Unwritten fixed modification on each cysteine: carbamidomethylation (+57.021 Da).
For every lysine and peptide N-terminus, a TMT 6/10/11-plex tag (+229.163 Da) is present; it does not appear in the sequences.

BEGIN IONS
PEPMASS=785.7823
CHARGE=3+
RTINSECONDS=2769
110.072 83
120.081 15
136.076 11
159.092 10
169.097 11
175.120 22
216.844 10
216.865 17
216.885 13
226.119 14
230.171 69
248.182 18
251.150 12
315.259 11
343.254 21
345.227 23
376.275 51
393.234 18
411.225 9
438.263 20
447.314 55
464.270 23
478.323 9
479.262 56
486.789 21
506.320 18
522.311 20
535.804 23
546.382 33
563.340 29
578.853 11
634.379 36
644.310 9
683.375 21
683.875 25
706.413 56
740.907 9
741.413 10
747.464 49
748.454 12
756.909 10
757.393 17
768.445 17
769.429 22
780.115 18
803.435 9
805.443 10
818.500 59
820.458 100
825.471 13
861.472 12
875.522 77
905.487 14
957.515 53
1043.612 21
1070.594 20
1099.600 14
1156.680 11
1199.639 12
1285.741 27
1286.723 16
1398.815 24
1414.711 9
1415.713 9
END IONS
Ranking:
  YAVALAGPALELHNCVAK | 99%
Elemental formula: C101[13C]8H177N25[15N]2O28S; Calculated mass: 2354.3186 Da; Precursor mass error: +2.7 ppm; Matched intensity: 77%; Protein match: BRISC and BRCA1-A complex member 1 (Babam1, Q5XIJ6); Position in protein: 285-302; Organism: Rattus norvegicus; Measured neutral mass: 2354.325 Da; Stretches of unproven order: P8-A9
Explained peaks:
- y(1) +K, 376.275
- y(2) +A, 447.314
- y(3) +V, 546.382
- y(4) +C, 706.413
- y(5) +N, 820.458
- y(6) +H, 957.515
- y(6)^2, 479.262
- y(7) +L, 1070.594
- y(7)^2, 535.804
- y(8) +E, 1199.639
- y(11)^2 +PAL, 740.907
- y(12)^2 +G, 769.429
- y(14)^2 +LA, 861.472
- b(1) +Y, 393.234
- b(2) +A, 464.270
- b(3) +V, 563.340
- b(4) +A, 634.379
- b(5) +L, 747.464
- b(6) +A, 818.500
- b(7) +G, 875.522
- b(9) +PA, 1043.612
- b(10) +L, 1156.680
- b(11) +E, 1285.741
- b(12) +L, 1398.815
- b(13)^2 +H, 768.445
- b(14)^2 +N, 825.471
- b(15)^2 +C, 905.487
- y(5)-NH3, 803.435
- y(10)-H2O^2, 683.375
- y(10)-NH3^2, 683.875
- precursor-NH3^3, 780.115
- internal PA, 169.097
- internal AGP, 226.119
- internal LH, 251.150
- internal PALE, 411.225
- imm H, 110.072
- imm Y, 136.076
- whole tag, 230.171
- y(11)^2 isotope, 741.413

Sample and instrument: The specimen is from Rattus norvegicus. Experimental condition: material: adenohypophysis; multiplexed conditions: negative control and GnRH (gonadorelin) treated. Digestion protease: trypsin. Acquisition details: instrument Q Exactive HF, fragmentation HCD.